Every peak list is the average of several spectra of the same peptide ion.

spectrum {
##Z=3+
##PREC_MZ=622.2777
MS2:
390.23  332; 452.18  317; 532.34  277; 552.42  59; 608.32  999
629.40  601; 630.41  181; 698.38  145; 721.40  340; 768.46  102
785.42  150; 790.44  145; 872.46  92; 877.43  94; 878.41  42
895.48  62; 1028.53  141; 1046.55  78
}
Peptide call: HGAADVGLSSSSS[+79.9663]PAAASGR (0.55) or HGAADVGLSSSS[+79.9663]SPAAASGR (0.20) or HGAADVGLSSS[+79.9663]SSPAAASGR (0.20)
These differ only in where the modification sits.
Fragment matches (best match): y4 = 390.23, b5 = 452.18, y6 = 532.34, b7 = 608.32, y7 = 629.40, y7 isotope = 630.41, y8-H3PO4 = 698.38, b8 = 721.40, b18-H3PO4++ = 768.46, y9-H3PO4 = 785.42, b9-H2O = 790.44, y10-H3PO4 = 872.46, b10-H2O = 877.43, b10-H2O isotope = 878.41, b10 = 895.48, y12-H3PO4 = 1046.55

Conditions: The sample is from Zea mays. Fragmentation technique: HCD. Low-resolution MS/MS; allow 0.5 m/z on fragment masses.